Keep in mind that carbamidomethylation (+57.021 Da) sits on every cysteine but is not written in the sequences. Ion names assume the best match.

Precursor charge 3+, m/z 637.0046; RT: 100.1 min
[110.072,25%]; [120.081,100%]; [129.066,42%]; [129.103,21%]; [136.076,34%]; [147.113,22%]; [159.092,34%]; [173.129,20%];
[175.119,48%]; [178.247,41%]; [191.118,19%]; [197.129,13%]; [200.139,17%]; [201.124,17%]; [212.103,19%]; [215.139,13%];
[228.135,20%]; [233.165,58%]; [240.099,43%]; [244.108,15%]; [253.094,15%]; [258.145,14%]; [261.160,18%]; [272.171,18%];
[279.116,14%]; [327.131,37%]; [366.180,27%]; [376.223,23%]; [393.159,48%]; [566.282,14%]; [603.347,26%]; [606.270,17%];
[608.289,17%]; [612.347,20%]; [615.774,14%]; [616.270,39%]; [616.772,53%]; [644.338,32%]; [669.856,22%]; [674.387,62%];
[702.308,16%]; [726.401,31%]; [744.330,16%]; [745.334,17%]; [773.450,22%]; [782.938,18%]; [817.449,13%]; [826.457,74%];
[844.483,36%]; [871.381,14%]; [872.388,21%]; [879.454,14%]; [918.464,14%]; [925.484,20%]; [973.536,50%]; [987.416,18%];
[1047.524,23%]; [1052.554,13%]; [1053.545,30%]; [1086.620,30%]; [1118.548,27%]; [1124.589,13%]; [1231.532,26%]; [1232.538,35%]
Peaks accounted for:
| m/z | ion |
|---|---|
| 147.113 | y1 +K |
| 376.223 | y3 +TQ |
| 603.347 | y5 +NL |
| 674.387 | y6 +A |
| 773.450 | y7 +V |
| 844.483 | y8 +A |
| 973.536 | y9 +E |
| 1086.620 | y10 +L |
| 612.347 | y11^2 +H |
| 669.856 | y12^2 +D |
| 726.401 | y13^2 +L |
| 782.938 | y14^2 +L |
| 826.457 | y15^2 +S |
| 129.103 | y1-H2O |
| 258.145 | y2-NH3 |
| 817.449 | y15-H2O^2 |
| 240.099 | b2-H2O |
| 327.131 | b3-H2O |
| 918.464 | b8-H2O |
| 1047.524 | b9-H2O |
| 1118.548 | b10-H2O |
| 366.180 | int. LDH |
| 110.072 | imm H |
Candidate: EQSLLDHLEAVANLTQK
Assignment confidence: almost certain, 99%
Mods: none
Formula: C82H137N23O29
Error: -1.7 ppm
Share of listed intensity explained: 39%
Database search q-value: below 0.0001
Measured neutral mass: 1907.992 Da

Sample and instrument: This one is from Moorella thermoacetica ATCC 39073. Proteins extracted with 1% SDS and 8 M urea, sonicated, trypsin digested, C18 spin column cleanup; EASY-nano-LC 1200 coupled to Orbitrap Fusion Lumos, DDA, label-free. Sample conditions: strain: ATCC 39073. Digestion was done with trypsin. The spectra come from Orbitrap Fusion Lumos, and fragmentation was by HCD.